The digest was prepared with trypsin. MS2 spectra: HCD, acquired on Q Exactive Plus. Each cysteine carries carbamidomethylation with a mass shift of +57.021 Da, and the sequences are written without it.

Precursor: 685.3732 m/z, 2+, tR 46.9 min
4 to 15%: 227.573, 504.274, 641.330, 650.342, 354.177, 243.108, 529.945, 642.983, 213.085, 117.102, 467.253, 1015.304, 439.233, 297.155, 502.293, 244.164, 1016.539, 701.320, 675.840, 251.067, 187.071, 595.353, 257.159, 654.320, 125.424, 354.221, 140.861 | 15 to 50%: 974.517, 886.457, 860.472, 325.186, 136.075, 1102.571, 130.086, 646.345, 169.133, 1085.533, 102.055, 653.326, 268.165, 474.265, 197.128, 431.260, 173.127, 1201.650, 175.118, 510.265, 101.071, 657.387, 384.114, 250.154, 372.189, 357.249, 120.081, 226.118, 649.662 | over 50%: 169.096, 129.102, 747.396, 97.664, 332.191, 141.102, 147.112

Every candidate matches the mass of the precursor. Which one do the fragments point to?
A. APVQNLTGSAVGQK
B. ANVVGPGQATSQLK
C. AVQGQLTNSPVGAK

Answer: A, APVQNLTGSAVGQK. Totals of matched b and y ions: 13 for A, 1 for B and 1 for C.

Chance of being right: 99%
Fragment matches: b(2) 169.10, y(1)-H2O 129.10, y(8) 747.40, y(3) 332.19, a(2) 141.10, y(1) 147.11, y(10) 974.52, y(9) 860.47, int PVQ 325.19, y(11) 1102.57, y(1)-NH3 130.09, y(7) 646.35, int PV-CO 169.13, b(3) 268.17, int PV 197.13, y(4) 431.26, y(12) 1201.65, b(5) 510.27, Imm-Q 101.07, b(3)-H2O 250.15, int QN 243.11, y(5) 502.29, y(2)-H2O 257.16